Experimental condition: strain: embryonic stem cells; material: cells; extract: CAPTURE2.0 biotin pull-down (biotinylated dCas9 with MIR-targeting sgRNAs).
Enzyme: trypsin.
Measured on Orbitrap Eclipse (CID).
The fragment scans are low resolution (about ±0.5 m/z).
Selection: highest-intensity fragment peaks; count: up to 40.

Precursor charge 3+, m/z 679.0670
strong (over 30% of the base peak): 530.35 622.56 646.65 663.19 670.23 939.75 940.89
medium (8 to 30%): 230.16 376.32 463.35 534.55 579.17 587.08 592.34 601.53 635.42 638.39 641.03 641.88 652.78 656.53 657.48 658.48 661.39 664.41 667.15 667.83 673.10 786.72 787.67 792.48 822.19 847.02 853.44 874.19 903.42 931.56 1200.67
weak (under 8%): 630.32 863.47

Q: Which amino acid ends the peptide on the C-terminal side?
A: Lysine, K.

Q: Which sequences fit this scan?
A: (tmt)-LTEK(tmt)ELAEAESK(tmt) [0.99]

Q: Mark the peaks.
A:
  376.32 y1
  463.35 y2
  530.35 b5++
  587.08 b6++
  592.34 y3
  622.56 b7++
  663.19 y4
  673.10 precursor-H2O+++
  792.48 y5
  847.02 y11++
  863.47 y6

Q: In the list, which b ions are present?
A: b5, b6 and b7.

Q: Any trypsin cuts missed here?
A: 1 altogether: after K4.

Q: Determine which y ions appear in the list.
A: y1, y2, y3, y4, y5, y6 and y11.

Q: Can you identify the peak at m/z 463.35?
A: The identity of the m/z 463.35 peak is y2: the last 2 residues (SK), charge 1+.